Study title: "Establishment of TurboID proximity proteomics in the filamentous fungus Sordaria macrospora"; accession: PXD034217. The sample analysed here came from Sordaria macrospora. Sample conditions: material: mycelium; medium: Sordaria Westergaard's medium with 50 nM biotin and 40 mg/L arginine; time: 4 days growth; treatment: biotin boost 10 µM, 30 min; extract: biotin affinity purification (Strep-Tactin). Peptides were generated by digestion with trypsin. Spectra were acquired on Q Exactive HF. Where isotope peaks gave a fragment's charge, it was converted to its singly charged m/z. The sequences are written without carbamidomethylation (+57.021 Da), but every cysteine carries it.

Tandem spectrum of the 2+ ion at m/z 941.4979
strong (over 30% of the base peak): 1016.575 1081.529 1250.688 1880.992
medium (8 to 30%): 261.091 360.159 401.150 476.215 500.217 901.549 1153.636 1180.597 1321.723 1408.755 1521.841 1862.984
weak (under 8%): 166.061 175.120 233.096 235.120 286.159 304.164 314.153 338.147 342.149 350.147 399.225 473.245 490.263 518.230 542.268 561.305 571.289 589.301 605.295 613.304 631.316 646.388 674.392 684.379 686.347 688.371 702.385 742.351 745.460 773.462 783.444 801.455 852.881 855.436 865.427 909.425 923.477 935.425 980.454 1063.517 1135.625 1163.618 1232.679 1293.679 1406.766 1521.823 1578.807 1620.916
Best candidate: [Formyl]-FKGDIIVPELHDASGQK
Probability: 85%
Mods: formylation on the N-terminus
Elemental formula: C84H132N22O27
Matched intensity: 21%
Bond coverage: 9 of 16
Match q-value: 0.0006
Protein: Pyruvate carboxylase (SMACR_05967, A0A8S8ZUM7)
Measured neutral mass: 1880.981 Da
Residues the ladder does not order: F1-K2, G3-D4, P8-E9, A13-K17
Explained peaks:
286.159,b2-H2O
304.164,b2
476.215,b4
490.263,y5
561.305,a5
571.289,b5-H2O
589.301,b5
605.295,y6
674.392,a6
684.379,b6-H2O
702.385,b6
742.351,y7
773.462,a7
783.444,b7-H2O
801.455,b7
855.436,y8
1063.517,y10-H2O
1081.529,y10
1180.597,y11
1293.679,y12
1406.766,y13
1578.807,y15